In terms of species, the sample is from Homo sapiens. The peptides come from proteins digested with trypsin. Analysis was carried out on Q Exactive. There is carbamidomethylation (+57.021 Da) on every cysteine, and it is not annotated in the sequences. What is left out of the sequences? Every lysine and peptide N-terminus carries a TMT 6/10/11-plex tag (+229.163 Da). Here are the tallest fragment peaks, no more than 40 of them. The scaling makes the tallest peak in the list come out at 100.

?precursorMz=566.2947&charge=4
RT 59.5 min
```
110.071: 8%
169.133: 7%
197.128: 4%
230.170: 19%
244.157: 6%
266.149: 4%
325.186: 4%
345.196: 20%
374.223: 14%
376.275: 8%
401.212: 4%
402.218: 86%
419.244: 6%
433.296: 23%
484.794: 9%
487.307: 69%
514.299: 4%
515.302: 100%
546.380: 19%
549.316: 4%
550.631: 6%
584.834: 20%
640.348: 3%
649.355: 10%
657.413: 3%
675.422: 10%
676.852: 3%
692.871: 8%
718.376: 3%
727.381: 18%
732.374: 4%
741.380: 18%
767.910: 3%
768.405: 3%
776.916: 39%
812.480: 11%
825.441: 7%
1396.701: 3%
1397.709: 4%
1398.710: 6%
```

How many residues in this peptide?
It contains 16 residues.

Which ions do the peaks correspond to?
110.071,Imm-H
169.133,int PV-CO
197.128,int PV
230.170,whole tag
345.196,b1+
374.223,a2+
376.275,y1+
402.218,b2+
433.296,y2+
484.794,y6++
487.307,a3+
515.302,b3+
546.380,y3+
549.316,y7++
584.834,y8++
640.348,y9-H2O++
649.355,y9++
657.413,y4-H2O+
675.422,y4+
676.852,b11-H3PO4++
692.871,y10++
727.381,y11-H3PO4++
776.916,y12-H3PO4++
812.480,y5+
825.441,y13-H3PO4++

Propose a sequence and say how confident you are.
DGIPVS(+79.97)SEAERHELGK, probability 90% / DGIPVSS(+79.97)EAERHELGK, probability 5%
Same sequence; the site is what is uncertain.

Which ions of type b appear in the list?
b1, b2 and b3.

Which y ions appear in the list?
y1, y2, y3, y4, y5, y6, y7, y8, y9 and y10.

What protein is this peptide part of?
Endoplasmic reticulum-Golgi intermediate compartment protein 3 (ERGIC3, Q9Y282), residues 111 to 126.